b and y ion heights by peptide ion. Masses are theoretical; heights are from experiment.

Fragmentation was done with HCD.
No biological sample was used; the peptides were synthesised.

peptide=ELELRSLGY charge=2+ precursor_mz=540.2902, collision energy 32
m/z=182.081, int=86, id=y1
m/z=239.103, int=54, id=y2
m/z=243.134, int=14, id=b2
m/z=595.320, int=34, id=y5
m/z=708.404, int=52, id=y6
m/z=728.394, int=6, id=b6
m/z=837.446, int=100, id=y7
m/z=841.478, int=13, id=b7
m/z=898.499, int=12, id=b8
m/z=950.531, int=6, id=y8

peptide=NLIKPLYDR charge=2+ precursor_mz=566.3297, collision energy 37
m/z=175.119, int=27, id=y1
m/z=228.134, int=46, id=b2
m/z=290.146, int=2, id=y2
m/z=332.177, int=4, id=y5++
m/z=341.218, int=12, id=b3
m/z=396.224, int=6, id=y6++
m/z=453.209, int=4, id=y3
m/z=566.293, int=9, id=y4
m/z=663.346, int=100, id=y5
m/z=791.441, int=42, id=y6
m/z=904.525, int=28, id=y7

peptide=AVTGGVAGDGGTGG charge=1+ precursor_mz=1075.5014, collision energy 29
m/z=171.113, int=4, id=b2
m/z=234.108, int=6, id=y3
m/z=272.160, int=4, id=b3
m/z=291.130, int=6, id=y4
m/z=329.182, int=3, id=b4
m/z=348.151, int=3, id=y5
m/z=386.203, int=48, id=b5
m/z=463.178, int=29, id=y6
m/z=485.272, int=38, id=b6
m/z=520.200, int=100, id=y7
m/z=556.309, int=28, id=b7
m/z=591.237, int=85, id=y8
m/z=613.330, int=19, id=b8
m/z=690.305, int=9, id=y9
m/z=728.357, int=7, id=b9
m/z=747.327, int=10, id=y10
m/z=785.379, int=9, id=b10
m/z=804.348, int=15, id=y11
m/z=842.400, int=7, id=b11
m/z=905.396, int=23, id=y12
m/z=943.448, int=10, id=b12
m/z=1000.469, int=3, id=b13

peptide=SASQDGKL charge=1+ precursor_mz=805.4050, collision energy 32
m/z=159.076, int=47, id=b2
m/z=246.108, int=23, id=b3
m/z=260.197, int=49, id=y2
m/z=317.218, int=100, id=y3
m/z=374.167, int=19, id=b4
m/z=432.245, int=94, id=y4
m/z=489.194, int=58, id=b5
m/z=546.215, int=18, id=b6
m/z=560.304, int=21, id=y5
m/z=647.336, int=96, id=y6
m/z=674.310, int=54, id=b7
m/z=718.373, int=9, id=y7

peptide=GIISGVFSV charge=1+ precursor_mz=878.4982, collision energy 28
m/z=171.113, int=7, id=b2
m/z=205.118, int=11, id=y2
m/z=284.197, int=22, id=b3
m/z=352.187, int=39, id=y3
m/z=371.229, int=17, id=b4
m/z=428.250, int=36, id=b5
m/z=451.255, int=5, id=y4
m/z=508.277, int=7, id=y5
m/z=527.319, int=100, id=b6
m/z=595.309, int=19, id=y6
m/z=674.387, int=34, id=b7
m/z=708.393, int=11, id=y7
m/z=761.419, int=18, id=b8

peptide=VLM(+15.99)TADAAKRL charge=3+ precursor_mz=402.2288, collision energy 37
m/z=132.102, int=29, id=y1
m/z=213.160, int=9, id=b2
m/z=279.690, int=17, id=y5++
m/z=288.203, int=14, id=y2
m/z=337.203, int=12, id=y6++
m/z=372.722, int=14, id=y7++
m/z=416.298, int=29, id=y3
m/z=423.246, int=10, id=y8++
m/z=487.335, int=38, id=y4
m/z=496.763, int=6, id=y9++
m/z=558.372, int=100, id=y5
m/z=673.399, int=85, id=y6
m/z=744.436, int=78, id=y7
m/z=845.484, int=63, id=y8

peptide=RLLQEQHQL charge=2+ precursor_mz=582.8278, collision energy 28
m/z=260.160, int=12, id=y2
m/z=383.277, int=4, id=b3
m/z=397.219, int=11, id=y3
m/z=453.251, int=32, id=b7++
m/z=511.335, int=6, id=b4
m/z=517.281, int=100, id=b8++
m/z=525.278, int=4, id=y4
m/z=640.378, int=15, id=b5
m/z=654.321, int=2, id=y5
m/z=768.436, int=29, id=b6
m/z=782.379, int=1, id=y6
m/z=905.495, int=38, id=b7

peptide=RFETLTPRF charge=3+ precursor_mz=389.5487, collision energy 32
m/z=166.086, int=13, id=y1
m/z=210.124, int=8, id=y3++
m/z=260.648, int=1, id=y4++
m/z=267.637, int=3, id=b4++
m/z=322.187, int=7, id=y2
m/z=374.703, int=4, id=b6++
m/z=419.240, int=100, id=y3
m/z=433.219, int=3, id=b3
m/z=520.288, int=22, id=y4
m/z=534.267, int=92, id=b4
m/z=633.372, int=5, id=y5
m/z=647.351, int=31, id=b5

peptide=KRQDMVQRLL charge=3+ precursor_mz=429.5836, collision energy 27
m/z=132.102, int=12, id=y1
m/z=245.186, int=2, id=y2
m/z=264.648, int=28, id=b4++
m/z=265.176, int=1, id=y4++
m/z=314.711, int=3, id=y5++
m/z=330.168, int=8, id=b5++
m/z=379.703, int=5, id=b6++
m/z=401.287, int=12, id=y3
m/z=413.262, int=2, id=b3
m/z=521.782, int=7, id=b8++
m/z=528.289, int=16, id=b4
m/z=529.346, int=100, id=y4
m/z=578.324, int=3, id=b9++
m/z=579.824, int=14, id=y9++
m/z=628.414, int=48, id=y5
m/z=758.398, int=2, id=b6
m/z=759.455, int=20, id=y6

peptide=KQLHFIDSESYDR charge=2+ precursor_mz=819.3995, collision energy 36
m/z=175.119, int=49, id=y1
m/z=257.161, int=8, id=b2
m/z=370.245, int=14, id=b3
m/z=453.209, int=3, id=y3
m/z=507.304, int=21, id=b4
m/z=540.241, int=26, id=y4
m/z=634.781, int=23, id=y10++
m/z=654.372, int=13, id=b5
m/z=669.284, int=3, id=y5
m/z=691.323, int=3, id=y11++
m/z=756.316, int=66, id=y6
m/z=767.456, int=3, id=b6
m/z=871.343, int=41, id=y7
m/z=882.483, int=3, id=b7
m/z=984.427, int=64, id=y8
m/z=1131.495, int=100, id=y9
m/z=1268.554, int=48, id=y10
m/z=1381.638, int=25, id=y11

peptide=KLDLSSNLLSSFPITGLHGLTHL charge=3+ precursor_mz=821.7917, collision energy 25
m/z=357.213, int=11, id=b3
m/z=492.790, int=22, id=b9++
m/z=536.306, int=11, id=b10++
m/z=579.835, int=100, id=y11++
m/z=653.369, int=22, id=y12++
m/z=677.373, int=11, id=y6
m/z=847.478, int=22, id=y8
m/z=871.488, int=33, id=b8
m/z=948.526, int=33, id=y9
m/z=1158.663, int=100, id=y11
m/z=1305.705, int=22, id=b12

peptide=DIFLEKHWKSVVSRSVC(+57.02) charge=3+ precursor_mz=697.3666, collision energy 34
m/z=179.048, int=72, id=y1
m/z=229.118, int=94, id=b2
m/z=261.129, int=3, id=y4++
m/z=278.117, int=3, id=y2
m/z=376.187, int=44, id=b3
m/z=489.271, int=6, id=b4
m/z=511.277, int=14, id=y9++
m/z=521.250, int=7, id=y4
m/z=535.277, int=3, id=b8++
m/z=599.324, int=14, id=b9++
m/z=604.316, int=10, id=y10++
m/z=608.282, int=34, id=y5
m/z=618.313, int=4, id=b5
m/z=642.840, int=4, id=b10++
m/z=672.846, int=36, id=y11++
m/z=692.375, int=4, id=b11++
m/z=707.350, int=51, id=y6
m/z=736.893, int=23, id=y12++
m/z=801.414, int=32, id=y13++
m/z=806.419, int=30, id=y7
m/z=857.956, int=39, id=y14++
m/z=883.467, int=2, id=b7
m/z=893.451, int=100, id=y8
m/z=931.491, int=60, id=y15++
m/z=1021.546, int=35, id=y9
m/z=1069.547, int=4, id=b8
m/z=1207.625, int=22, id=y10
m/z=1344.684, int=5, id=y11